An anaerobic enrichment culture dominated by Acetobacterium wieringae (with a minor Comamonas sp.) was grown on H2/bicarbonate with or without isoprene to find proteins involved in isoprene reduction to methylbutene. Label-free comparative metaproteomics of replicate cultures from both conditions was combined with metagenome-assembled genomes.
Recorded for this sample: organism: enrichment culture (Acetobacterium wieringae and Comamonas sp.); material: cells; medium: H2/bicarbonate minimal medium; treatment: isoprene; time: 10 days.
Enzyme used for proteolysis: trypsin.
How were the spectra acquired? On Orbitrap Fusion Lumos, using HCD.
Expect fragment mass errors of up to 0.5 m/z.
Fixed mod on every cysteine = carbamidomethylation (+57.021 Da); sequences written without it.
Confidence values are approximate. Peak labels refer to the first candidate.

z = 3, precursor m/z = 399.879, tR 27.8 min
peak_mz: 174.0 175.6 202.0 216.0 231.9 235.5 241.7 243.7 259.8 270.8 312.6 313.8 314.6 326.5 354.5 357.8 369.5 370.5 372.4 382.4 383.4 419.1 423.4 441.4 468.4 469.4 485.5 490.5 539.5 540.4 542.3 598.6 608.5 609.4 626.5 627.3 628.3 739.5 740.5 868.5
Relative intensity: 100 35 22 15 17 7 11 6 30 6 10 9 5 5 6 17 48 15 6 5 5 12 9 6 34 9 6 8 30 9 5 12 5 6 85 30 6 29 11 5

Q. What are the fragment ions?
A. 626.5 = y6, 369.5 = y3, 468.4 = y4, 539.5 = y5, 627.3 = y6 isotope, 739.5 = y7, 740.5 = y7 isotope, 469.4 = y4 isotope, 540.4 = y5 isotope, 490.5 = y9-H2O 2+, 609.4 = y6-NH3, 441.4 = b4-H2O, 608.5 = y6-H2O

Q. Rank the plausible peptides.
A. SLEEISAVGHR (confidence 0.99)

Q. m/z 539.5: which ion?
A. The signal at m/z 539.5 is annotated y5: the last 5 residues (AVGHR), charge 1+.